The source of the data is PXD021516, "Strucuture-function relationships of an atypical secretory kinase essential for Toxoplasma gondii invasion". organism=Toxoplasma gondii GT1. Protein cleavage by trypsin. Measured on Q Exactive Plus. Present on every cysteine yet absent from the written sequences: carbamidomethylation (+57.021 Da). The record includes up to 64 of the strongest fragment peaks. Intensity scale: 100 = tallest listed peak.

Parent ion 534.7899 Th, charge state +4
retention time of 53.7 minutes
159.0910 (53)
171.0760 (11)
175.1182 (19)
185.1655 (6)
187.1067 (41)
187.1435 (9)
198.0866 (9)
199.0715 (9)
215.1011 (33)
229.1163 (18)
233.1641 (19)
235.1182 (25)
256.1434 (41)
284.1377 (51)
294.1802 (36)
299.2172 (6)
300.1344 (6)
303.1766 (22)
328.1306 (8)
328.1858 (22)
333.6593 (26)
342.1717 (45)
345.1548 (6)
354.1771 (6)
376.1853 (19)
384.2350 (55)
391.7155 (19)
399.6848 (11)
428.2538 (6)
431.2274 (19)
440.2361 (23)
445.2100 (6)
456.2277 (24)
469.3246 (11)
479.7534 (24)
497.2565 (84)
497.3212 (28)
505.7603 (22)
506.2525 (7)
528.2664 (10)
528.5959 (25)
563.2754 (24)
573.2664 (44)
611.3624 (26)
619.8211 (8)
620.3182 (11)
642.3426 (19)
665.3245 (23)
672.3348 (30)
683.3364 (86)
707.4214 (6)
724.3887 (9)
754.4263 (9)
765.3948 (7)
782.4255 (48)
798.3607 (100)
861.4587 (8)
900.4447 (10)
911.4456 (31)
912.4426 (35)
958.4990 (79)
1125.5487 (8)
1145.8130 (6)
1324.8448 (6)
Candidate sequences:
- RGIGINNGLPWPHLTTDFK | 0.90
Calculated monoisotopic mass: 2135.1276 Da; Share of listed intensity explained: 29%; Observed mass: 2135.130 Da
Annotation: immonium W (159.09), y2 (294.18), a3 (299.22), b4 (384.24), b8++ (391.72), y7++ (431.23), a5 (469.32), y8++ (479.75), b5 (497.32), b6 (611.36), int. PHLTTD (665.32), y6 (724.39), a8 (754.43), b8-NH3 (765.39), b8 (782.43), y8 (958.50)
Probable co-eluting peptide: QSFLDVLDWGHQR [z=3] - y1 (175.12), y2 (303.18), y3 (440.24), y4 (497.26), y5 (683.34), y6 (798.36), y7 (911.45), y9 (1125.55)